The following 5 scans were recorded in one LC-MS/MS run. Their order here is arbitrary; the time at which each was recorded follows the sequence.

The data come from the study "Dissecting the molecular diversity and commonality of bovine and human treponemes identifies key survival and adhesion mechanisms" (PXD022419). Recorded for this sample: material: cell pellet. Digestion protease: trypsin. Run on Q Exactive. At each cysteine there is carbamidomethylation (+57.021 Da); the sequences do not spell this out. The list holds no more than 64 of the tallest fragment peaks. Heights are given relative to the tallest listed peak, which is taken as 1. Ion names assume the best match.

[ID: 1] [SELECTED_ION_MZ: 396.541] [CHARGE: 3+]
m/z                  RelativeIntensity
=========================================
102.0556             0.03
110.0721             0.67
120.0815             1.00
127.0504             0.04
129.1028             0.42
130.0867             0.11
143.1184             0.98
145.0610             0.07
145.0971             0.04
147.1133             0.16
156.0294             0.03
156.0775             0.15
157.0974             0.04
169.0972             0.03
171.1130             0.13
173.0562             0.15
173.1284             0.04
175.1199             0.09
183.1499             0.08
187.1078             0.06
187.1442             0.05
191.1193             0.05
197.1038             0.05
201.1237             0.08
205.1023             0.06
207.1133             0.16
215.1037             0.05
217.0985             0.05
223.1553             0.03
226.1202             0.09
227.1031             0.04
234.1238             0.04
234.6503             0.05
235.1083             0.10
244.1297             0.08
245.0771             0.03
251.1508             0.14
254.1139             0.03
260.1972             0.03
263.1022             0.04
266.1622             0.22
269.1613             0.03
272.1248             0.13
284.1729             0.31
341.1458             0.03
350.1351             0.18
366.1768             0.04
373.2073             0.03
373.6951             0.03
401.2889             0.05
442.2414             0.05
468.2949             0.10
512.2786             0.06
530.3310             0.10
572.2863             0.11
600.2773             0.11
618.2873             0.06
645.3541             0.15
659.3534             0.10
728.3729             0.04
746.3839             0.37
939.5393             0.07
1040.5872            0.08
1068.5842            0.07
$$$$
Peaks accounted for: 147.1133 is y1 +K; 284.1729 is y2 +H; 512.2786 is y4 +DL; 659.3534 is y5 +F; 746.3839 is y6 +S; 373.6951 is y6(2+); 171.1130 is b2 +AV; 129.1028 is y1-H2O; 130.0867 is y1-NH3; 266.1622 is y2-H2O; 728.3729 is y6-H2O; 143.1184 is a2; 145.0610 is DG-CO internal; 157.0974 is GV internal; 169.0972 is VS-H2O internal; 173.0562 is DG internal; 187.1078 is VS internal; 207.1133 is SF-CO internal; 215.1037 is VD internal; 217.0985 is SF-H2O internal; 223.1553 is LH-CO internal; 226.1202 is GVS-H2O internal; 235.1083 is SF internal; 244.1297 is GVS internal; 251.1508 is LH internal; 263.1022 is FD internal; 272.1248 is VDG internal; 350.1351 is SFD internal; 366.1768 is DLH internal; 110.0721 is imm(H); 120.0815 is imm(F)
Putative IDs: {"AVDGVSFDLHK": "99%"}
Retention time: 39.2 min

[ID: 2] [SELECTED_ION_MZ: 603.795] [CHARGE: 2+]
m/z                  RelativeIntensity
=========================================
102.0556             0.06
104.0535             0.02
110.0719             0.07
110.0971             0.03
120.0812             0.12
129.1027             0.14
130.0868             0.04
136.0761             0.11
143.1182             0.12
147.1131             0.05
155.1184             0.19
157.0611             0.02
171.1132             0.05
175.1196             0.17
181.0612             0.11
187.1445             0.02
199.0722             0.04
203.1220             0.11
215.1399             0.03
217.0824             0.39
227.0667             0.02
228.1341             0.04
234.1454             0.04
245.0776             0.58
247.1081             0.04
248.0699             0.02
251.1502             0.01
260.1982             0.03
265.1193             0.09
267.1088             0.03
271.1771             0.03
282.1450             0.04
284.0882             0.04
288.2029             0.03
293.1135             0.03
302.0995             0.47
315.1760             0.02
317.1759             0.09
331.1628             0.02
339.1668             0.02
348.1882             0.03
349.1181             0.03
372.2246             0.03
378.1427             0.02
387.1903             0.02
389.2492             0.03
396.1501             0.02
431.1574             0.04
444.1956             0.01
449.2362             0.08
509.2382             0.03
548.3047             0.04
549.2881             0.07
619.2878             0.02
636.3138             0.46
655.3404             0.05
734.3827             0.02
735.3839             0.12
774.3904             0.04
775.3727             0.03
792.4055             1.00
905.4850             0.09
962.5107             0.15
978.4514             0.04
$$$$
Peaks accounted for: 175.1196 is y1 +R; 288.2029 is y2 +I; 389.2492 is y3 +T; 549.2881 is y4 +C; 636.3138 is y5 +S; 735.3839 is y6 +V; 792.4055 is y7 +G; 905.4850 is y8 +L; 962.5107 is y9 +G; 245.0776 is b2 +DE; 302.0995 is b3 +G; 271.1771 is y2-NH3; 372.2246 is y3-NH3; 619.2878 is y5-NH3; 774.3904 is y7-H2O; 775.3727 is y7-NH3; 227.0667 is b2-H2O; 284.0882 is b3-H2O; 217.0824 is a2; 143.1182 is GL-CO internal; 171.1132 is GL internal; 187.1445 is TI-CO internal; 215.1399 is TI internal; 228.1341 is GLG internal; 248.0699 is SC internal; 349.1181 is SCT internal; 102.0556 is imm(E)
Putative IDs: {"DEGLGVSCTIR": "99%"}
Probable co-eluting peptide: VMDEWVTNSK (2+, m/z 604.79): 147.1131 is y1; 234.1454 is y2; 348.1882 is y3; 449.2362 is y4; 548.3047 is y5; 734.3827 is y6; 978.4514 is y8
Retention time: 39.8 min

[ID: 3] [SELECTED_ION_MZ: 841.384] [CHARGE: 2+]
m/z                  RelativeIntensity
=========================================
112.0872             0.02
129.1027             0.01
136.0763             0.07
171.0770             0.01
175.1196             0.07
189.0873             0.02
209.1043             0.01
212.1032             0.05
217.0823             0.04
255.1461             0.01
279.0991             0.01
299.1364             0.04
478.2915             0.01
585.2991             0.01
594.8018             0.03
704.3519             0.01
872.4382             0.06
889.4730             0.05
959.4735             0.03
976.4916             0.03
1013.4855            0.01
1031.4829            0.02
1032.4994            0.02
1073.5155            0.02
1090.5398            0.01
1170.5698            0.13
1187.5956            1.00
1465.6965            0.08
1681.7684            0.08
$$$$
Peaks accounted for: 175.1196 is y1 +R; 478.2915 is y3 +FR; 889.4730 is y7; 976.4916 is y8 +S; 1090.5398 is y9 +N; 1187.5956 is y10 +P; 1465.6965 is y12 +YD; 217.0823 is b2 +TD; 704.3519 is y5-NH3; 872.4382 is y7-NH3; 959.4735 is y8-NH3; 1073.5155 is y9-NH3; 1170.5698 is y10-NH3; 585.2991 is y10-H2O(2+); 189.0873 is a2; 1681.7684 is precursor; 212.1032 is PN internal; 279.0991 is DY internal; 299.1364 is PNS internal; 112.0872 is imm(R-NH3); 136.0763 is imm(Y)
Putative IDs: {"TDYDPNSPANEFRR": "99%"}
Retention time: 33.6 min

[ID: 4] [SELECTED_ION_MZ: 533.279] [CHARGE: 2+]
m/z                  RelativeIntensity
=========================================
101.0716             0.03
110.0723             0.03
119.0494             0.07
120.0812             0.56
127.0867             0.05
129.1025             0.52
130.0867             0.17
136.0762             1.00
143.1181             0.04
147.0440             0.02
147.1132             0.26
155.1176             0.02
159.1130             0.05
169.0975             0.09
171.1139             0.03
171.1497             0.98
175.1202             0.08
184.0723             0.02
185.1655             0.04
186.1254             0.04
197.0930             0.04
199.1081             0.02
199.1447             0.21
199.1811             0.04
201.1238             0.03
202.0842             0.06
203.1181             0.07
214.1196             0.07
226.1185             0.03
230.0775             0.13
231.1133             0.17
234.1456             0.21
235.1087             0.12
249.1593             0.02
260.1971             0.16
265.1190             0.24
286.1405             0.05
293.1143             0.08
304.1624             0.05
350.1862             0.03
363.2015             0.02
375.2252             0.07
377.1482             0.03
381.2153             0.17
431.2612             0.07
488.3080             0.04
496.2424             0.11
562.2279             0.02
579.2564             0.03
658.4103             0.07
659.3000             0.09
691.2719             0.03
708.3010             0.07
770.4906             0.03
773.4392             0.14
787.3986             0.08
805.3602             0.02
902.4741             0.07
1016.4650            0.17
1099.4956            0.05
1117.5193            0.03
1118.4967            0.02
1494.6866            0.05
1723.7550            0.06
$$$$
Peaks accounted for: 147.1132 is y1 +K; 260.1971 is y2 +L; 375.2252 is y3 +D; 488.3080 is y4 +I; 658.4103 is y6 +GI; 773.4392 is y7 +D; 902.4741 is y8 +E; 293.1143 is b2 +YE; 129.1025 is y1-H2O; 130.0867 is y1-NH3; 265.1190 is a2; 286.1405 is DGI internal; 136.0762 is imm(Y)
Putative IDs: {"YEDGIIDLK": "99%"}
Retention time: 47.6 min

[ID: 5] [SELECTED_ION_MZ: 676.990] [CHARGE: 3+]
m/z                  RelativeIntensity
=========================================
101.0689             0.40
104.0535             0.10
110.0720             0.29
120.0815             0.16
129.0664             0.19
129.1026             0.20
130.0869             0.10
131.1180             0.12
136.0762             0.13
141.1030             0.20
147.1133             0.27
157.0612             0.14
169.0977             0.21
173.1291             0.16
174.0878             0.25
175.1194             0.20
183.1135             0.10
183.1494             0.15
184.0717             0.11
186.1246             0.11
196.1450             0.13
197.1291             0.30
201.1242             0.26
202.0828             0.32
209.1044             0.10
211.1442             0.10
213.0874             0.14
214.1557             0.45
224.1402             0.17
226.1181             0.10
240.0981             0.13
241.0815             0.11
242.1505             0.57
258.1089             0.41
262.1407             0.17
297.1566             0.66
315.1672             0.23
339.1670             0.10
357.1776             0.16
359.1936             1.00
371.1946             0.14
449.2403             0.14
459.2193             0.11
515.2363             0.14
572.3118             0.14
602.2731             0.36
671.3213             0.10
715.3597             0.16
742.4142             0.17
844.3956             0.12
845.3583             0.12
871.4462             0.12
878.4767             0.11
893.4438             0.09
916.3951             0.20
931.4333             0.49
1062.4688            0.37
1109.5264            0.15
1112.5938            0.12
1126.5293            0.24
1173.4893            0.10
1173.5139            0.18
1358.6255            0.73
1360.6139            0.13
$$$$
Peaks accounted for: 147.1133 is y1 +K; 515.2363 is y4 +CHA; 602.2731 is y5 +S; 715.3597 is y6 +L; 844.3956 is y7 +E; 931.4333 is y8 +S; 1062.4688 is y9 +M; 1358.6255 is y12 +PAQ; 202.0828 is b2 +NS; 315.1672 is b3 +L; 129.1026 is y1-H2O; 130.0869 is y1-NH3; 201.1242 is y2-NH3; 1173.5139 is y10-NH3; 184.0717 is b2-H2O; 297.1566 is b3-H2O; 174.0878 is a2; 339.1670 is QEV-H2O internal; 357.1776 is QEV internal; 371.1946 is LQE internal; 104.0535 is imm(M); 110.0720 is imm(H)
Putative IDs: {"NSLQEVPAQMSELSCHAK": "99%"}
Retention time: 43.6 min